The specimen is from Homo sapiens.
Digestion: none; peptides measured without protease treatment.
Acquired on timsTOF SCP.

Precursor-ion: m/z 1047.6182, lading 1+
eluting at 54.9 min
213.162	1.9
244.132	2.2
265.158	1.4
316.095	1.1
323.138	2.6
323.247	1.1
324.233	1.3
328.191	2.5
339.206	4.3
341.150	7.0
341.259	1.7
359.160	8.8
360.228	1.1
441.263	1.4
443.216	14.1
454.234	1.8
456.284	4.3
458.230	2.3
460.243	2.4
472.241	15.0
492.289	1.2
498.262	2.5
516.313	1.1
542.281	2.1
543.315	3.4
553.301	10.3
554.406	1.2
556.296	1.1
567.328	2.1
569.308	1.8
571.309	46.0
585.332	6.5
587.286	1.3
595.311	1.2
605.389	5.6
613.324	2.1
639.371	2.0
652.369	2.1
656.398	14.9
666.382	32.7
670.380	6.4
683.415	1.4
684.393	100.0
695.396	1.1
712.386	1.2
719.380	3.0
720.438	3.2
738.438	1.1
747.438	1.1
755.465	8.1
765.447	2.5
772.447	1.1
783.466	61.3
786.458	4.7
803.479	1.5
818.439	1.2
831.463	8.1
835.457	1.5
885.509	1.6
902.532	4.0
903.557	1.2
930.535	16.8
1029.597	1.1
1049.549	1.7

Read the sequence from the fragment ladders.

The precursor ion at m/z 1047.6182 carries charge 1+, so its neutral mass is 1046.611 Da.

y fragments, read from the C-terminus, starting with one water and one proton (19.018):
y2 265.158: +246.140 = perhaps F + V (order unknown)
y 605.389: +340.231 = a stretch of undetermined residues
y 835.457: +230.068 = possibly D + D
What remains between the final y ion and the whole peptide (MH+)? 212.16 = perhaps L/I + V (order unknown)

b ladder, starting at 1.007 for a proton, read from the N-terminus:
b2 213.162: +212.155 = perhaps L/I + V (order unknown)
b3 328.191: +115.029 = D
b4 443.216: +115.025 = D
b5 571.309: +128.093 = K
b6 684.393: +113.084 = L/I
b7 783.466: +99.073 = V
b8 930.535: +147.069 = F
Subtract the last b ion from the whole peptide (MH+, less water): 99.07 = V

Partial sequence: <gap 212.155>DDKLVFV. L is written for L/I.

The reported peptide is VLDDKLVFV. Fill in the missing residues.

212.155: VL, 212.152 by calculation
Calculated mass 1046.601 Da; observed 1046.611 Da.

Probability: 99%
Assigned peaks:
mz,ion
213.162,b2
244.132,int(DK)
265.158,y2
328.191,b3
341.259,int(KLV)
359.160,int(DDK)
360.228,int(LVF)
443.216,b4
456.284,int(DKLV)
472.241,int(LDDK)
543.315,a5
553.301,b5-H2O
571.309,b5
605.389,y5
656.398,a6
666.382,b6-H2O
684.393,b6
720.438,y6
755.465,a7
765.447,b7-H2O
783.466,b7
818.439,y7-NH3
835.457,y7
902.532,a8
930.535,b8
1029.597,parent-H2O